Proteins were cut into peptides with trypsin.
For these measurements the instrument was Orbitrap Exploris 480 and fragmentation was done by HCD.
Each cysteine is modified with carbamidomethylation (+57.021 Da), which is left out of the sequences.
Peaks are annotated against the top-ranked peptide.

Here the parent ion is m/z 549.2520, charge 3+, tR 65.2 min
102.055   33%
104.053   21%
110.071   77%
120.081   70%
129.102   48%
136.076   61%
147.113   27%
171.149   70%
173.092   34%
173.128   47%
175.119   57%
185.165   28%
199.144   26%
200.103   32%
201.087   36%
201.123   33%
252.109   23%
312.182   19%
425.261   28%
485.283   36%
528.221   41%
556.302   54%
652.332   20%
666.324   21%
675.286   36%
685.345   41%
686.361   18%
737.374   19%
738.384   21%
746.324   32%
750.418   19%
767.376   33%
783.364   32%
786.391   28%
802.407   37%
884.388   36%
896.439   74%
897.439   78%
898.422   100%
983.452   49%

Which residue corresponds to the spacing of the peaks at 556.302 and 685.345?
The gap amounts to 129.043; the matching residue is glutamate (E) at residue mass 129.043.

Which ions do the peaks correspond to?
[(110.071, "H immonium"), (120.081, "F immonium"), (175.119, "y1"), (556.302, "y4"), (528.221, "b4"), (685.345, "y5"), (675.286, "b5"), (102.055, "E immonium"), (746.324, "b6"), (786.391, "y6"), (425.261, "y3"), (252.109, "b2"), (104.053, "M immonium")]

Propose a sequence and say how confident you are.
HNFEFANTEMLHR (90%)

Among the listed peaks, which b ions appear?
b2, b4, b5 and b6.

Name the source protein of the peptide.
Glycine--tRNA ligase alpha subunit (glyQ, B5ZS33, Rhizobium leguminosarum), residues 208 to 220 (other genes whose proteins hold it: 1).

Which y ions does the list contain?
y1, y3, y4, y5 and y6.

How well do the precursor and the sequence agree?
m/z (calc) = 549.2562; error = -7.6 ppm.